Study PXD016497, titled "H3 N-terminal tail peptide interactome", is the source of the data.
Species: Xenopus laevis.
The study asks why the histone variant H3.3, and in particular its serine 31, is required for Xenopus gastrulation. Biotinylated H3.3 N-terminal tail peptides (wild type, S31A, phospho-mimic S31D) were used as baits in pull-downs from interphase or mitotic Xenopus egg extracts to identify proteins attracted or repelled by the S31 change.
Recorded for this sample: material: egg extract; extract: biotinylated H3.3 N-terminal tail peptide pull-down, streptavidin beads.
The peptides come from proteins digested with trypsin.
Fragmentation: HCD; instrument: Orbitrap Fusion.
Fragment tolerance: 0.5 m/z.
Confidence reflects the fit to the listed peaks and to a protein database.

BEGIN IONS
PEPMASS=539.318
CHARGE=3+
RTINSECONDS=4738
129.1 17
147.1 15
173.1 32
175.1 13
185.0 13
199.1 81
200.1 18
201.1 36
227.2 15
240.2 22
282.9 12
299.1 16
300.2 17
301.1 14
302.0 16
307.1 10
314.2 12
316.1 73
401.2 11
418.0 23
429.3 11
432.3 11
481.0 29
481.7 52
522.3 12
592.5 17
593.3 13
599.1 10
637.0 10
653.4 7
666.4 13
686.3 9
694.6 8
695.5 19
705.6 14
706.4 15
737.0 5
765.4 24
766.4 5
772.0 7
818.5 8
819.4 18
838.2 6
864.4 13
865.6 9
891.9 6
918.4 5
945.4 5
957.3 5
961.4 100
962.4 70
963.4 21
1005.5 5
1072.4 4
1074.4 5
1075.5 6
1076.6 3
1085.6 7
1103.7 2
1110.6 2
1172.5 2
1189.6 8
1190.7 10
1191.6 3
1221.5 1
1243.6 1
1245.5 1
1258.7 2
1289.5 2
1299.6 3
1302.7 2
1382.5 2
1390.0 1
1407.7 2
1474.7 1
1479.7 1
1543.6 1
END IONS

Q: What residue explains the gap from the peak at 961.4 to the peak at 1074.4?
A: The interval measures 113.0 and matches leucine or isoleucine (L/I), residue mass 113.1.

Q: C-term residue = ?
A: Arginine, i.e. R.

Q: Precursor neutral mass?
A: Taking the proton mass 1.00728 off the m/z and then multiplying by 3 gives 1614.932 Da.

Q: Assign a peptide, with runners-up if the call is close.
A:
- IISLDLPVAEVYKR (prob. 99%)

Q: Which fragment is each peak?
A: 175.1 -> y_1, 199.1 -> a_2, 227.2 -> b_2, 314.2 -> b_3, 481.7 -> y_8++, 695.5 -> y_12++, 765.4 -> y_6, 766.4 -> y_6 isotope, 864.4 -> y_7, 865.6 -> y_7 isotope, 961.4 -> y_8, 962.4 -> y_8 isotope, 1074.4 -> y_9, 1189.6 -> y_10, 1302.7 -> y_11